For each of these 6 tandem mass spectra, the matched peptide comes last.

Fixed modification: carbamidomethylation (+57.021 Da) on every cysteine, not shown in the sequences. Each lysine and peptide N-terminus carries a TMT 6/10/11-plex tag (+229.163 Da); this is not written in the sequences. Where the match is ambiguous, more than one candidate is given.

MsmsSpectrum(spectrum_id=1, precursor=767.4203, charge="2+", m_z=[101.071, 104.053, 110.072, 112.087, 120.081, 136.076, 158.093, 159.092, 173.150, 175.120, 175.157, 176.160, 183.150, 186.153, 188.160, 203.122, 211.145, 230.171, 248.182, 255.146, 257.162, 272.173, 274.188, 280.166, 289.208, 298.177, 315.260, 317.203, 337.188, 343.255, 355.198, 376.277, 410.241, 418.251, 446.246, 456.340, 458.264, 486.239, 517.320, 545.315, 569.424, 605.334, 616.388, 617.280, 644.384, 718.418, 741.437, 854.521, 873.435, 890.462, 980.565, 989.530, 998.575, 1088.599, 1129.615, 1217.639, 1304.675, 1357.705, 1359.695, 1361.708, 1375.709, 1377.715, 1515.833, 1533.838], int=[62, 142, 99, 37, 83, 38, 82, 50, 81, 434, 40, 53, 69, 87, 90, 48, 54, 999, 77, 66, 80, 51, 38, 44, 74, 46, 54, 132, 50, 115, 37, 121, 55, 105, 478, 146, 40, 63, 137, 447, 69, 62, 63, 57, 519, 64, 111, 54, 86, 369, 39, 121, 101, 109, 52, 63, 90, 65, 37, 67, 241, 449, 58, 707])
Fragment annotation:
y1: 175.120
y2: 274.188
y8: 890.462
y9: 989.530
y10: 1088.599
y11: 1217.639
b1: 317.203
b2: 446.246
b3: 545.315
b4: 644.384
b5: 741.437
b6: 854.521
b8: 998.575
b9: 1129.615
y1-NH3: 158.093
y2-NH3: 257.162
y8-NH3: 873.435
b8-H2O: 980.565
a1: 289.208
a2: 418.251
a3: 517.320
a4: 616.388
precursor: 1533.838
int PL-CO: 183.150
int PL: 211.145
int PLS-H2O: 280.166
int PLS: 298.177
int PLSG: 355.198
int PLSGM: 486.239
int PLSGMM: 617.280
immonium M: 104.053
immonium R-NH3: 112.087
intact tag: 230.171
Peptide: SEVVPLSGMMVR (firm)
Theoretical neutral mass: 1532.8258 Da
Mass error: +0.2 ppm
Bonds covered: 10 of 11
Residues whose order the peaks leave open: S7-G8

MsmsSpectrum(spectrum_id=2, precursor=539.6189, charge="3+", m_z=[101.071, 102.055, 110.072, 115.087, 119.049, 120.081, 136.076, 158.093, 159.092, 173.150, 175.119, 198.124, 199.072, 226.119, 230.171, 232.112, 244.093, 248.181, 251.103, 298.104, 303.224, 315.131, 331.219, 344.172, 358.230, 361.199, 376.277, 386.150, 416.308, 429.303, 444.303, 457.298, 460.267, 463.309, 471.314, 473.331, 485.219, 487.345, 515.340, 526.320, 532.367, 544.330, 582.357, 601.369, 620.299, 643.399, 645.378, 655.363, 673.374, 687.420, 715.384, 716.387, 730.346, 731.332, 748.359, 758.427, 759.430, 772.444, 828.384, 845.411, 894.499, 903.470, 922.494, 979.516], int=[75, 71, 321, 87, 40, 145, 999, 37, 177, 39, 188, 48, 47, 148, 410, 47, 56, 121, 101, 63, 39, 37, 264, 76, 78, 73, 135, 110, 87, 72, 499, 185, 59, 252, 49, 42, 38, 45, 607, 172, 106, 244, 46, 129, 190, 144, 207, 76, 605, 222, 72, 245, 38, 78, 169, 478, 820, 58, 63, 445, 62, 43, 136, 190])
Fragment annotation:
y1: 175.119
y2: 361.199
y3: 460.267
y4: 620.299
y5: 748.359
y6: 845.411
b2: 457.298
b3: 544.330
b4: 673.374
b5: 772.444
y1-NH3: 158.093
y2-NH3: 344.172
y5-NH3: 731.332
y6-NH3: 828.384
b3-H2O: 526.320
b4-H2O: 655.363
a2: 429.303
a4: 645.378
int PQC: 386.150
int VPQC: 485.219
immonium Q: 101.071
immonium E: 102.055
immonium W: 159.092
intact tag: 230.171
Peptide: NLSEVPQCVWR (firm)
Theoretical neutral mass: 1615.8344 Da
Mass error: +0.3 ppm
Bonds covered: 9 of 10
Residues whose order the peaks leave open: N1-L2

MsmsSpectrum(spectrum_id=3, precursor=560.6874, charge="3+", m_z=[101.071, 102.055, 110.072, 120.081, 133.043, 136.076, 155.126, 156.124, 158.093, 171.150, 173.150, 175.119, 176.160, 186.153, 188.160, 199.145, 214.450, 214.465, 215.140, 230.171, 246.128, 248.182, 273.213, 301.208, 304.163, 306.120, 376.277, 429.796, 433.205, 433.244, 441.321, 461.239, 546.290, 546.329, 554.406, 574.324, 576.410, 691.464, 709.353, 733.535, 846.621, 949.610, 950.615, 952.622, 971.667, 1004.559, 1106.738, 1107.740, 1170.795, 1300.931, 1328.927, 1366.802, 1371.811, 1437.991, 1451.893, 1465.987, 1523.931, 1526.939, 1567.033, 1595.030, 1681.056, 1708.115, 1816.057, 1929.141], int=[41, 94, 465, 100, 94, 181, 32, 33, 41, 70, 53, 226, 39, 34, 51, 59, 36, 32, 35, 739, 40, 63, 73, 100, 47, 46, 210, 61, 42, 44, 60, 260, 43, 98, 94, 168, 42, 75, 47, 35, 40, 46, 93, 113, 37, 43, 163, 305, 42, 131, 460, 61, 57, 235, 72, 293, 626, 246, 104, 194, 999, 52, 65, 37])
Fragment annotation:
y1: 376.277
y2: 733.535
y3: 846.621
y5: 1106.738
b1: 301.208
b2: 461.239
b3: 574.324
a1: 273.213
a2: 433.244
a3: 546.329
immonium C(cam): 133.043
immonium Y: 136.076
intact tag: 230.171
Peptide: ACIPYLKK (firm)
Theoretical neutral mass: 1679.0413 Da
Mass error: -0.5 ppm
Bonds covered: 6 of 7
Residues whose order the peaks leave open: P4-Y5

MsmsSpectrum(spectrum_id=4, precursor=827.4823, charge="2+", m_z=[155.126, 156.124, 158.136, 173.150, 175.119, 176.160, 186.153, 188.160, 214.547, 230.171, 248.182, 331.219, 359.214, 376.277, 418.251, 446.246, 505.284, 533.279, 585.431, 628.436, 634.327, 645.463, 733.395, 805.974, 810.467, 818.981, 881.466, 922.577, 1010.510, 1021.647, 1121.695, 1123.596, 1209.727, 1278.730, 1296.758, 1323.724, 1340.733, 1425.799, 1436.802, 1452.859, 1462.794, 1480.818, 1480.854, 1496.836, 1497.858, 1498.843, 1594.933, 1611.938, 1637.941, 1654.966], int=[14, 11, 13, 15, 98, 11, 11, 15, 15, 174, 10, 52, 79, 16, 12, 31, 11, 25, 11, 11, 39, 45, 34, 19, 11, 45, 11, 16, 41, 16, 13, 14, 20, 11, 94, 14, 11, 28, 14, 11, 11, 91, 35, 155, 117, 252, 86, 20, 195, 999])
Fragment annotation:
y1: 175.119
y3: 645.463
y7: 1121.695
b1: 359.214
b2: 446.246
b3: 533.279
b4: 634.327
b5: 733.395
y3-NH3: 628.436
y9-NH3: 1278.730
a1: 331.219
a2: 418.251
a3: 505.284
intact tag: 230.171
Peptide: ESSTVFELKR (firm)
Theoretical neutral mass: 1652.9503 Da
Mass error: -0.2 ppm
Bonds covered: 7 of 9
Residues whose order the peaks leave open: F6-E7, L8-K9

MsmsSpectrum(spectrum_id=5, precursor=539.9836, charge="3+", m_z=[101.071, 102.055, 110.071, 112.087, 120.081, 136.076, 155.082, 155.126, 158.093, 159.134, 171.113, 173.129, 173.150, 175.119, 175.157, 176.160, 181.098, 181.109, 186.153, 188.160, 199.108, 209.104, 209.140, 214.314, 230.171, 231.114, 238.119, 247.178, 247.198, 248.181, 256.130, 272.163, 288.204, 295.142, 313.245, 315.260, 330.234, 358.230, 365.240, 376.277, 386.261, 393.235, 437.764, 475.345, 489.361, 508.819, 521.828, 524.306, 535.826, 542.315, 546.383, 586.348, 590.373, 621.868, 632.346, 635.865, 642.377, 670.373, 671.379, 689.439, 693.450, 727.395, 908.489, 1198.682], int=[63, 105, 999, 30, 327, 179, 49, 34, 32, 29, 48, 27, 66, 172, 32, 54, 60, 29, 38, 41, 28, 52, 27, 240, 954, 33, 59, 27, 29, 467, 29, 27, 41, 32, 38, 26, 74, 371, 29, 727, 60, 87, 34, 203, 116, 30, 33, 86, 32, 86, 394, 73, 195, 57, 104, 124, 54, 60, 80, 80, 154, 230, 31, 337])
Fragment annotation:
y1: 376.277
y2: 489.361
y3: 546.383
y4: 693.450
b1: 358.230
b3: 542.315
b4: 670.373
b5: 727.395
y6-NH3++: 437.764
b3-H2O: 524.306
a1: 330.234
a4: 642.377
int GPT-H2O: 238.119
int GPT: 256.130
immonium Q: 101.071
immonium F: 120.081
intact tag: 230.171
Peptide: QPSQGPTFGIK (firm)
Theoretical neutral mass: 1616.9292 Da
Mass error: -0.1 ppm
Bonds covered: 8 of 10
Residues whose order the peaks leave open: P2-S3, P6-T7

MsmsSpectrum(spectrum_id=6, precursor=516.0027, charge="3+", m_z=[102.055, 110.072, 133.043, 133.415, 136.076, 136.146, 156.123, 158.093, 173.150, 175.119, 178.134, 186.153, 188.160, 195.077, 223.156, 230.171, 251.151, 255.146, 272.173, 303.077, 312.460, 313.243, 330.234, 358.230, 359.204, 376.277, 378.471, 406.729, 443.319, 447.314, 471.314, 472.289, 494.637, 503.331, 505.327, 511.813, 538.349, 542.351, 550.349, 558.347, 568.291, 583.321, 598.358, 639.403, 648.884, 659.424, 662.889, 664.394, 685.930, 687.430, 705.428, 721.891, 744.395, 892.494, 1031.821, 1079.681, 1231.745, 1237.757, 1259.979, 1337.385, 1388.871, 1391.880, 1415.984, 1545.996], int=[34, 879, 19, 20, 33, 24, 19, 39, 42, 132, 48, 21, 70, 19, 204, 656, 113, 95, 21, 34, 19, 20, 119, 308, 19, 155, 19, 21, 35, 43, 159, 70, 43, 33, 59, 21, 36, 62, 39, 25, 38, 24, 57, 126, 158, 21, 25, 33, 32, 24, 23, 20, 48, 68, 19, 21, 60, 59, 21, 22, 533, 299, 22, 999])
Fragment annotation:
y1: 376.277
y2: 447.314
y6++: 538.349
b1: 358.230
b2: 471.314
b3: 542.351
b6++: 550.349
y3-H2O: 558.347
a1: 330.234
a2: 443.319
precursor: 1545.996
immonium E: 102.055
intact tag: 230.171
Peptide: QLAAKEAK (good)
Theoretical neutral mass: 1544.9859 Da
Mass error: +0.3 ppm
Bonds covered: 5 of 7
Residues whose order the peaks leave open: A4-E6

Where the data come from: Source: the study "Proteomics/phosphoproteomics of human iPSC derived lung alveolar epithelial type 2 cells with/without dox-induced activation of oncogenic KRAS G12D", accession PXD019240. organism=Homo sapiens. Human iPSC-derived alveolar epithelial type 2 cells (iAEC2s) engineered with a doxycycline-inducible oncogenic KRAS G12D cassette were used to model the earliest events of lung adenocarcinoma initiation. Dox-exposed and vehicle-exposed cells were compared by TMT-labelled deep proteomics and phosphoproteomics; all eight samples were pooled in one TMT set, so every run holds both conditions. For digestion, trypsin was used. Measurements were performed with Q Exactive HF-X as the instrument. The software merged each recognised isotope cluster into one peak at charge 1.